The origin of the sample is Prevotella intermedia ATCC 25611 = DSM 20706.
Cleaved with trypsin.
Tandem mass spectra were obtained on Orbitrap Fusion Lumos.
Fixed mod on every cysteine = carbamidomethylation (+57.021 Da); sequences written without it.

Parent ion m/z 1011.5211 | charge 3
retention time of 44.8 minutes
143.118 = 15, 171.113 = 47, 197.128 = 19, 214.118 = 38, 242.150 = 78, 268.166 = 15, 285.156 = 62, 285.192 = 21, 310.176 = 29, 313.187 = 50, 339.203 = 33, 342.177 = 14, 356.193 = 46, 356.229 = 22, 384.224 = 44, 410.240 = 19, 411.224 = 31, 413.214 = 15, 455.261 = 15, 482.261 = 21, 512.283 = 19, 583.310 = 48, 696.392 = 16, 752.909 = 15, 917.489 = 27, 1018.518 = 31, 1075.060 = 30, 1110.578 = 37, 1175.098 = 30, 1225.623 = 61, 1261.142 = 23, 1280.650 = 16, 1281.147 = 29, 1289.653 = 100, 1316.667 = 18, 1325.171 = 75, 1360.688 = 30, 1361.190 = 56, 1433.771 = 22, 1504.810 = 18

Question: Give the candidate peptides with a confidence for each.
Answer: VAAAAAGATEALSDLSEAPNRQEIITATYK
Match probability: 99%
Next best: none

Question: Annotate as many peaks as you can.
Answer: 143.118 (a2), 171.113 (b2), 214.118 (int. AAA), 242.150 (b3), 285.156 (int. AAAA), 285.192 (a4), 310.176 (y2), 313.187 (b4), 356.229 (a5), 384.224 (b5), 411.224 (y3), 455.261 (b6), 482.261 (y4), 512.283 (b7), 696.392 (y6), 752.909 (y13++), 917.489 (y16++), 1018.518 (y18++), 1075.060 (y19++), 1110.578 (y20++), 1175.098 (y21++), 1225.623 (b25++), 1261.142 (y23++), 1280.650 (y24-H2O++), 1281.147 (y24-NH3++), 1289.653 (y24++), 1316.667 (y25-NH3++), 1325.171 (y25++), 1360.688 (y26++), 1361.190 (y26++ iso1), 1433.771 (y12), 1504.810 (y13)